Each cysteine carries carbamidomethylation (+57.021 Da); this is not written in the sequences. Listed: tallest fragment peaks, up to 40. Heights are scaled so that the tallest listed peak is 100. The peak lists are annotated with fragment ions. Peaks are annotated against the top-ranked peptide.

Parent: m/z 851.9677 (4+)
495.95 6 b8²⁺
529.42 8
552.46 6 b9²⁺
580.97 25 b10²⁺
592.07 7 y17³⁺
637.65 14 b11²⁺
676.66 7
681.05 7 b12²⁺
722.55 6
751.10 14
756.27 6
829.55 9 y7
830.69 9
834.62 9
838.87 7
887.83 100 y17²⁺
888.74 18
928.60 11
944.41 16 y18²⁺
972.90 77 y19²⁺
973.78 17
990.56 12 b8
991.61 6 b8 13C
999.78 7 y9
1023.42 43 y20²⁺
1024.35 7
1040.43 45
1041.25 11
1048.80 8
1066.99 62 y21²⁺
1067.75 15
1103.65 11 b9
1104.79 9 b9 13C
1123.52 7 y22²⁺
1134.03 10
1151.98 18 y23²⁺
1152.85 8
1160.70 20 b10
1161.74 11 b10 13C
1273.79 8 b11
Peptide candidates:
* (+26.02)-LGFKEMEEIGLSTGLPLVLHGGTGIPTKDIQK (prob. 30%)
Measured neutral mass: 3403.842 Da

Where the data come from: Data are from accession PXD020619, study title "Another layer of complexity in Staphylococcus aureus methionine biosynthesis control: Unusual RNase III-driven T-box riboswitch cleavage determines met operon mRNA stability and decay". The sample comes from Staphylococcus aureus subsp. aureus str. Newman. Sample conditions: strain: Newman; material: cells; medium: chemically defined medium without methionine; treatment: methionine addition after methionine deprivation; dose: 10 mM methionine; time: 240 min after methionine addition; method: Orbitrap Elite, label-free. Proteolysis was carried out with trypsin. Ions fragmented via CID. The fragment scans are low resolution (about ±0.5 m/z).